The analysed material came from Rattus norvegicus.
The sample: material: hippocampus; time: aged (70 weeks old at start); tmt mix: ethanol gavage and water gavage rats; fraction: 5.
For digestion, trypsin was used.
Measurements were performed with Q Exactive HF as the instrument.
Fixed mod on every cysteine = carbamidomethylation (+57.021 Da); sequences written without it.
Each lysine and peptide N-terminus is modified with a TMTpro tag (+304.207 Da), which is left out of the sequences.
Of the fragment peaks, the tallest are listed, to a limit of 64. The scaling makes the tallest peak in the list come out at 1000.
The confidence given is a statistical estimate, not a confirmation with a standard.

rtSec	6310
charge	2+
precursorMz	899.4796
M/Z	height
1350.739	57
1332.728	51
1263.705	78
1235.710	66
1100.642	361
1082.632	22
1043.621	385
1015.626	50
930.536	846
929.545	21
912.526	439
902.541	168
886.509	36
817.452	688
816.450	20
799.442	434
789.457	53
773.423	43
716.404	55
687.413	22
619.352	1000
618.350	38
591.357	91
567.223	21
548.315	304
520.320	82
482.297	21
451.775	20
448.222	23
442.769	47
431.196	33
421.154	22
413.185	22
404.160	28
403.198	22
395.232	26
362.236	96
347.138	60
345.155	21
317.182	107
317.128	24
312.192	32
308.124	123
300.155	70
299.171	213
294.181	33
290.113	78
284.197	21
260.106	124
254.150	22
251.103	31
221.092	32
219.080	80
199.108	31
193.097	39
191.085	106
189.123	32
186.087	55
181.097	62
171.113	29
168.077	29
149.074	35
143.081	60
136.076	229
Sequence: GWAPTLIGYSMQGL
How sure: 0.99
Formula: C77[13C]7H129N17[15N]2O22S; Calculated monoisotopic mass: 1796.9456 Da; Intensity explained: 93%; Cleavages seen: 12 of 13; Protein: Solute carrier family 25 member 3 (Slc25a3, P16036); Residues: 116-129; Observed mass: 1796.945 Da
Peaks accounted for:
m/z 136.076: immonium Y
m/z 171.113: y2-18
m/z 181.097: PT-18 internal
m/z 186.087: QG internal
m/z 189.123: y2
m/z 191.085: SM-28 internal
m/z 193.097: GY-28 internal
m/z 199.108: PT internal
m/z 219.080: SM internal
m/z 221.092: GY internal
m/z 251.103: YS internal
m/z 260.106: MQ internal
m/z 284.197: LIG internal
m/z 290.113: GYS-18 internal
m/z 294.181: PTL-18 internal
m/z 299.171: y3-18
m/z 300.155: y3-17
m/z 308.124: GYS internal
m/z 312.192: PTL internal
m/z 317.128: MQG internal
m/z 317.182: y3
m/z 347.138: SMQ internal
m/z 362.236: b1
m/z 404.160: SMQG internal
m/z 431.196: y4-17
m/z 448.222: y4
m/z 482.297: PTLIG internal
m/z 520.320: a2
m/z 548.315: b2
m/z 591.357: a3
m/z 619.352: b3
m/z 716.404: b4
m/z 789.457: a5
m/z 799.442: b5-18
m/z 817.452: b5
m/z 902.541: a6
m/z 912.526: b6-18
m/z 930.536: b6
m/z 1015.626: a7
m/z 1043.621: b7
m/z 1082.632: b8-18
m/z 1100.642: b8
m/z 1235.710: a9
m/z 1263.705: b9
m/z 1332.728: b10-18
m/z 1350.739: b10